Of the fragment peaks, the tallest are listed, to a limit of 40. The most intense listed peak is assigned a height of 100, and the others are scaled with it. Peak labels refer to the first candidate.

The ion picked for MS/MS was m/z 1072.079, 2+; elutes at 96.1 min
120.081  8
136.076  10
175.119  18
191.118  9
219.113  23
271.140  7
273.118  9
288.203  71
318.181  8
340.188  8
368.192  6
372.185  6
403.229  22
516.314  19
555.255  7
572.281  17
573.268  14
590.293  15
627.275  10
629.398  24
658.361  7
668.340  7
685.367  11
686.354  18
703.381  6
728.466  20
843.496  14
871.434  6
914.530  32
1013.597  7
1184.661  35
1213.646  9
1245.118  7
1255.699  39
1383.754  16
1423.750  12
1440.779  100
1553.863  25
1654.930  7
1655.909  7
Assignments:
- F immonium, 120.081
- y1, 175.119
- a2, 191.118
- b2, 219.113
- int(VGN), 271.140
- int(GNT), 273.118
- y2, 288.203
- b3, 318.181
- int(VGNT), 372.185
- y3, 403.229
- y4, 516.314
- b6-H2O, 572.281
- b6-NH3, 573.268
- b6, 590.293
- y5, 629.398
- b7-H2O, 685.367
- b7-NH3, 686.354
- b7, 703.381
- y6, 728.466
- y7, 843.496
- b9-NH3, 871.434
- y8, 914.530
- y9, 1013.597
- y11, 1184.661
- y12, 1255.699
- y13, 1383.754
- y14-NH3, 1423.750
- y14, 1440.779
- y15, 1553.863
Candidate sequences: {"AFVGNTIGQANGVADVLLDLR": "99%"}
PTMs: none | Molecular formula: C94H155N27O30 | Bond coverage: 16 of 20 | Precursor neutral mass: 2142.143 Da | Order not shown by the fragments: A1-F2, G4-T6, N11-G12

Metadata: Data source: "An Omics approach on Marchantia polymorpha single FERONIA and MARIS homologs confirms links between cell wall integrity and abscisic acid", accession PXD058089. Origin (species): Marchantia polymorpha. Sample conditions: run type: fraction series; material: thallus with rhizoids; pooled conditions: Tak-1, Tak-2, Mpfer-1, Mpmri-1; extract: strong cation exchange fractionation; fraction: SCX fraction 8. Proteolysis: trypsin. Instrument: Q Exactive Plus; fragmentation: HCD.